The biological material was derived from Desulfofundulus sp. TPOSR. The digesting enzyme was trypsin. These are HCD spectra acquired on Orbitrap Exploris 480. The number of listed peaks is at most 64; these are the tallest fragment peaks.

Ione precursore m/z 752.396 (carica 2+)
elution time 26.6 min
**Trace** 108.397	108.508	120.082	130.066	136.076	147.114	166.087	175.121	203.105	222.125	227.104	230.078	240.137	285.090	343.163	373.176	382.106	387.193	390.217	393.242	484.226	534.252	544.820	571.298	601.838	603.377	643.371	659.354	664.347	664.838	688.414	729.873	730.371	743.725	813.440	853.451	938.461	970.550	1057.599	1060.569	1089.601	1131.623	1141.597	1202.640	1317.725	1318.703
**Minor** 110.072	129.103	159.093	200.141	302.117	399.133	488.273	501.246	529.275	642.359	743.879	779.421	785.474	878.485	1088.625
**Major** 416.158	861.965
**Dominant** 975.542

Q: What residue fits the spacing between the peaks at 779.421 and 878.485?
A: They sit 99.064 apart, and that matches valine (V) (residue mass 99.068).

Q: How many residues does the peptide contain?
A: Residue count: 13.

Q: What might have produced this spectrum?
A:
1) WDNLPVHLRPEAG | 99%

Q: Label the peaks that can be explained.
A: 110.072: imm H, 159.093: imm W, 227.104: int PE, 230.078: int DN, 302.117: b2+, 343.163: int DNL, 373.176: y4+, 390.217: y7++, 399.133: b3-NH3+, 416.158: b3+, 488.273: y9++, 529.275: y5+, 544.820: y10++, 601.838: y11++, 603.377: int PVHLR, 642.359: y6+, 659.354: y12++, 743.879: precursor-NH3++, 779.421: y7+, 878.485: y8+, 975.542: y9+, 1088.625: y10+, 1131.623: b9+

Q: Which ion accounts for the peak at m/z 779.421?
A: The peak at m/z 779.421 is the ion y7+, which here means the last 7 residues (HLRPEAG), charge 1+.